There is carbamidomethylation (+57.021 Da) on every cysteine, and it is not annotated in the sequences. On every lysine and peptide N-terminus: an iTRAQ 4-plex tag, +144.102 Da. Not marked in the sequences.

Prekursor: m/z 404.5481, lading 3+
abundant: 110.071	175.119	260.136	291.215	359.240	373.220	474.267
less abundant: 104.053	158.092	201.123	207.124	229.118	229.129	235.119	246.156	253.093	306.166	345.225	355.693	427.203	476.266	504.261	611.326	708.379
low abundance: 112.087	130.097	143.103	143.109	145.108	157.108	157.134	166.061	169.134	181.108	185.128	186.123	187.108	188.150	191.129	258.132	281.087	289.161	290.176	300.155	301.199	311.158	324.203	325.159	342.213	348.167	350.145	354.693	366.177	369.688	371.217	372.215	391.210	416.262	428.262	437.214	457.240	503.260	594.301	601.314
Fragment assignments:
- 104.05: immonium M
- 110.07: immonium H
- 112.09: immonium R-NH3
- 145.11: tag ion
- 157.11: y1-H2O
- 157.13: int LA-CO
- 158.09: y1-NH3
- 175.12: y1
- 185.13: int LA
- 201.12: int DL-CO
- 207.12: int PH-CO
- 229.12: int DL
- 229.13: y2-NH3
- 235.12: int PH
- 246.16: y2
- 253.09: int HD
- 260.14: b1
- 300.16: int DLA
- 306.17: y5++
- 342.21: y3-NH3
- 345.23: a2
- 350.15: int PHD
- 354.69: y6++
- 359.24: y3
- 366.18: int HDL
- 369.69: b5++
- 373.22: b2
- 427.20: b6++
- 437.21: int HDLA
- 457.24: y4-NH3
- 474.27: y4
- 476.27: a3
- 504.26: b3
- 594.30: y5-NH3
- 601.31: b4
- 611.33: y5
- 708.38: y6
Suggested sequence: DLMPHDLAR 99%
Modified residues: only the fixed ones
Chemical formula: C49[13C]3H86N15[15N]O15S
Theoretical neutral mass: 1210.6250 Da
Precursor error: -2.1 ppm
Protein: Trifunctional enzyme subunit beta, mitochondrial (Hadhb, Q99JY0)
Residues: 74-82
Species: Mus musculus
Precursor neutral mass: 1210.622 Da
Stretches of unproven order: none

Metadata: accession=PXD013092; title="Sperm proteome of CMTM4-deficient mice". The sample analysed here came from Mus musculus. Conditions of this sample: material: sperm; itraq mix: Cmtm4 knockout and wild type. Digestion of the proteins employed trypsin. MS used: Q Exactive.